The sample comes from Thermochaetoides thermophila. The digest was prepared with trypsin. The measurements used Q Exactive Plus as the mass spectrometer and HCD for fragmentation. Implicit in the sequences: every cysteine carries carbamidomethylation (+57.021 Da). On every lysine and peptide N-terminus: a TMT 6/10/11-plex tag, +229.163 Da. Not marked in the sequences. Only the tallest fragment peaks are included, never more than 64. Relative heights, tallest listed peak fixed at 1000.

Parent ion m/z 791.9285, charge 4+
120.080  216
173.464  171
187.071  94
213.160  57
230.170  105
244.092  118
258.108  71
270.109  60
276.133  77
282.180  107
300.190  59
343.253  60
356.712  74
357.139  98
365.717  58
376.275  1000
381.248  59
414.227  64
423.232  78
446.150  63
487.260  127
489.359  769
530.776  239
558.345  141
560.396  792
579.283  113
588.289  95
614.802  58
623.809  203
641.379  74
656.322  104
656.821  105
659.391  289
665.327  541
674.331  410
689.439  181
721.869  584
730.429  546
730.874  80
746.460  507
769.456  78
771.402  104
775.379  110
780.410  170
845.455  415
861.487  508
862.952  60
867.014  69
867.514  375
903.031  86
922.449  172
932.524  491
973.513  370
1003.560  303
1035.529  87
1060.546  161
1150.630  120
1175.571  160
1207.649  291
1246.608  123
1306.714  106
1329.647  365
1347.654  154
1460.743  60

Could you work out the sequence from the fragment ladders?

The precursor, m/z 791.9285 with charge state 4+, has neutral mass 3163.685 Da.

Here is the y series, read from the C-terminus and starting from water plus a proton (19.018):
y1 376.275: +357.257 = K(+229.16)
y2 489.359: +113.084 = L/I
y3 560.396: +71.037 = A
y4 689.439: +129.043 = E
y5 746.460: +57.021 = G
y6 861.487: +115.027 = D
y7 932.524: +71.037 = A
y8 1003.560: +71.036 = A
y9 1150.630: +147.070 = F
y10 1207.649: +57.019 = G
y11 1306.714: +99.065 = V
What remains between the final y ion and the whole peptide (MH+)? 1857.98 = a stretch of undetermined residues

b series read N-terminus first; origin at a proton (1.007):
b1 343.253: +342.246 = L/I with the terminal +229.16
b? 558.345: +215.092 = a gap (could be N + T, or Q + S, in either order)
b? 659.391: +101.046 = T
b? 730.429: +71.038 = A
b? 845.455: +115.026 = D
b? 973.513: +128.058 = Q
b? 1060.546: +87.033 = S
b? 1175.571: +115.025 = D
b? 1246.608: +71.037 = A
b? 1347.654: +101.046 = T
b? 1460.743: +113.089 = L/I

The complement of y 1306.714 lies 398.24 from b 1460.743: a stretch of undetermined residues

The steps fix L[215.092 Da]TADQSDATL[398.24 Da]VGFAADGEALK, where a mass stands for residues that they leave open. L is written for L/I.

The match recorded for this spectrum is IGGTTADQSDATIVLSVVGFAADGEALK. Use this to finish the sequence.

GGT accounts for the 215.092 gap (calc. 215.091).
VLSV accounts for the 398.24 gap (calc. 398.253).
Total: 3163.702 Da calculated, 3163.685 Da from the precursor.

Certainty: 0.99
Fragment ions: 376.275 = y1 +K, 489.359 = y2 +L, 560.396 = y3 +A, 689.439 = y4 +E, 746.460 = y5 +G, 861.487 = y6 +D, 932.524 = y7 +A, 1003.560 = y8 +A, 1150.630 = y9 +F, 1207.649 = y10 +G, 1306.714 = y11 +V, 343.253 = b1 +I, 558.345 = b4 +GGT, 659.391 = b5 +T, 730.429 = b6 +A, 845.455 = b7 +D, 973.513 = b8 +Q, 1060.546 = b9 +S, 1175.571 = b10 +D, 1246.608 = b11 +A, 1347.654 = b12 +T, 1460.743 = b13 +I, 641.379 = b5-H2O, 1329.647 = b12-H2O, 187.071 = AD internal, 213.160 = IV internal, 244.092 = DQ internal, 258.108 = AAD internal, 276.133 = GFA internal, 282.180 = VLS-H2O internal, 300.190 = VLS internal, 446.150 = DQSD internal, 120.080 = F immonium, 230.170 = intact tag